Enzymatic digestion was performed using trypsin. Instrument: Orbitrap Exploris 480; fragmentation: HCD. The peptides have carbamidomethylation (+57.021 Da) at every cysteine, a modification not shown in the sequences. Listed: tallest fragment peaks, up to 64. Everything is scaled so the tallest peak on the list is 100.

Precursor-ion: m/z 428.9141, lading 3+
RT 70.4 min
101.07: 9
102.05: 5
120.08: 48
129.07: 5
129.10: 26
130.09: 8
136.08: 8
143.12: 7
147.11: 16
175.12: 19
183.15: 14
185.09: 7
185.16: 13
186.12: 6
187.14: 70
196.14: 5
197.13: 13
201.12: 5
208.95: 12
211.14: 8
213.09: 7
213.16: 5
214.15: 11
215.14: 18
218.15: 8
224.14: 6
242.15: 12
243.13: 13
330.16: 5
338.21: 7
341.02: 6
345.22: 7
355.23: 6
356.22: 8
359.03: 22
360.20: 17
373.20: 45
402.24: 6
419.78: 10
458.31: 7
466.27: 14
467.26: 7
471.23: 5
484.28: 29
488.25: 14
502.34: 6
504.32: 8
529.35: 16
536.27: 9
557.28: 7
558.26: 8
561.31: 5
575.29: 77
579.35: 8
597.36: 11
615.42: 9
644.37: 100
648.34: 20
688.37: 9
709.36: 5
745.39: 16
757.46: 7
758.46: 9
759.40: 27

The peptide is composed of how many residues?
11 residues.

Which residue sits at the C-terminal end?
R, that is, arginine.

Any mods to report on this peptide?
No, there is none to report.

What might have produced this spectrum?
QILEIISQNAR
Estimated confidence: 0.99
Alternatives: none

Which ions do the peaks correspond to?
a1 at 101.07; imm. E at 102.05; y1 at 175.12; a2 at 214.15; b2-H2O at 224.14; b2 at 242.15; b3-NH3 at 338.21; b3 at 355.23; internal-ILE at 356.22; y3 at 360.20; b4-H2O at 466.27; y4-NH3 at 471.23; b4 at 484.28; y4 at 488.25; y5-H2O at 557.28; y5-NH3 at 558.26; y5 at 575.29; b5-H2O at 579.35; b5 at 597.36; y6 at 688.37
Looks chimeric with: TLDALGLR, charge 2, m/z 429.76; its peaks: b2 at 215.14; y3 at 345.22; y4 at 458.31; y5 at 529.35; y6 at 644.37; y7 at 757.46